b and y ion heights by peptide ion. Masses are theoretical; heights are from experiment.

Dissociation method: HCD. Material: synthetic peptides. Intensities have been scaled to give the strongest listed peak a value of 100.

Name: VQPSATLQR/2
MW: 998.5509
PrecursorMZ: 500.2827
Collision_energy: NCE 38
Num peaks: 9
175.119 9 y_1
228.134 14 b_2
303.178 2 y_2
386.719 7 y_7 2+
416.262 3 y_3
517.309 6 y_4
588.346 11 y_5
675.378 28 y_6
772.431 100 y_7

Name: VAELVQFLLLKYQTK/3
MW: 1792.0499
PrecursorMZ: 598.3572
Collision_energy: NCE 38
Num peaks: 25
147.113 13 y_1
171.113 100 b_2
248.160 27 y_2
300.155 35 b_3
376.219 16 y_3
390.734 2 y_6 2+
413.239 15 b_4
447.276 6 y_7 2+
503.818 6 y_8 2+
512.308 2 b_5
539.282 56 y_4
577.353 13 y_9 2+
640.366 1 b_6
641.382 14 y_10 2+
667.377 60 y_5
690.916 14 y_11 2+
747.458 10 y_12 2+
780.461 56 y_6
811.979 4 y_13 2+
847.498 4 y_14 2+
893.545 52 y_7
1006.630 41 y_8
1153.698 41 y_9
1281.757 16 y_10
1380.825 5 y_11

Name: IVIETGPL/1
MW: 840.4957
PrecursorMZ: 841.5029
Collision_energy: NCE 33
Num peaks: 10
213.160 69 b_2
229.155 100 y_2
286.176 28 y_3
326.244 20 b_3
387.224 19 y_4
455.286 15 b_4
516.266 6 y_5
556.334 4 b_5
613.356 5 b_6
629.350 5 y_6

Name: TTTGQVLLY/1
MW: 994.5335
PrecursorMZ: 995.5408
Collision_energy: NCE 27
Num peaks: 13
203.103 3 b_2
295.165 7 y_2
304.150 2 b_3
361.172 3 b_4
408.249 4 y_3
489.230 42 b_5
507.318 5 y_4
588.299 100 b_6
635.376 4 y_5
692.398 2 y_6
701.383 100 b_7
793.445 6 y_7
814.467 74 b_8

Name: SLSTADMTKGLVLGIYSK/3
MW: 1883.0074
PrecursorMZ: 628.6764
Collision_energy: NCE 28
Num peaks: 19
147.113 2 y_1
201.123 20 b_2
234.145 4 y_2
288.155 2 b_3
397.208 6 y_3
510.292 1 y_4
567.314 10 y_5
589.861 1 y_11 2+
655.381 3 y_12 2+
680.398 8 y_6
712.895 9 y_13 2+
748.413 13 y_14 2+
779.466 5 y_7
798.937 14 y_15 2+
842.453 100 y_16 2+
949.572 7 y_9
1077.667 3 y_10
1105.556 2 b_11
1178.714 2 y_11

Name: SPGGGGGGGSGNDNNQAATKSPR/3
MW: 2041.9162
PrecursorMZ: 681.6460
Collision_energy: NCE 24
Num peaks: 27
185.092 24 b_2
242.114 13 b_3
272.172 3 y_2
299.135 12 b_4
356.156 9 b_5
359.204 13 y_3
413.178 11 b_6
470.199 6 b_7
527.221 4 b_8
543.786 14 y_10 2+
588.346 10 y_5
659.383 17 y_6
686.832 8 y_13 2+
730.348 6 y_14 2+
730.421 16 y_7
758.859 19 y_15 2+
787.369 24 y_16 2+
815.880 20 y_17 2+
844.391 42 y_18 2+
858.479 3 y_8
872.901 42 y_19 2+
886.383 4 b_21 2+
901.412 44 y_20 2+
929.923 100 y_21 2+
957.366 6 b_13
972.522 3 y_9
1071.409 5 b_14